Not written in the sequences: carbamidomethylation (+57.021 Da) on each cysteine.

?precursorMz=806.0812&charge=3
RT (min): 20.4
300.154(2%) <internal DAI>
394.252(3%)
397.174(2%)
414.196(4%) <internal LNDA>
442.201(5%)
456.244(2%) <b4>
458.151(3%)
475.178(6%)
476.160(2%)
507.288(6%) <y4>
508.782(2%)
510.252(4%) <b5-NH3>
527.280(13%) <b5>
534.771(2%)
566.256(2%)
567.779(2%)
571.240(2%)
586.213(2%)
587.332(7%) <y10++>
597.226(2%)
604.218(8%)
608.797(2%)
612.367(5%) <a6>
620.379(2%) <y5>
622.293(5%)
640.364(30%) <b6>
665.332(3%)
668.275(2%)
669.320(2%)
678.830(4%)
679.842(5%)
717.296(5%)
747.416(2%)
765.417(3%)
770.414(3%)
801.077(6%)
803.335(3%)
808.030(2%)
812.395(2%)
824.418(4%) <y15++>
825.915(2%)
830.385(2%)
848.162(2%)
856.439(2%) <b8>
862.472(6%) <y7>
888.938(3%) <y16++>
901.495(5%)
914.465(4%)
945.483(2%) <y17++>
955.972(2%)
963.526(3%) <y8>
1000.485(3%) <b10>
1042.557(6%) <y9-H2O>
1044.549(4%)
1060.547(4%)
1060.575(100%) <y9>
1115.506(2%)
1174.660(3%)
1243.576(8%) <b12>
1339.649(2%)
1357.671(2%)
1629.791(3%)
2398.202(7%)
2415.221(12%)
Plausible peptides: {"LLNDAIESGSDQLPTNQLNFVK": "high"}
Modified residues: none
Precursor error: -2.6 ppm
Intensity explained: 58%
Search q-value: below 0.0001
Measured neutral mass: 2415.222 Da

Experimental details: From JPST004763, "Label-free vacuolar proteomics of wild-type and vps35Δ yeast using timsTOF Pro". Material from Saccharomyces cerevisiae was analysed. The sample: strain: BY4741; material: isolated vacuoles; genotype: vps35 deletion; time: stationary phase. The proteins underwent trypsin digestion. Spectra from timsTOF Pro.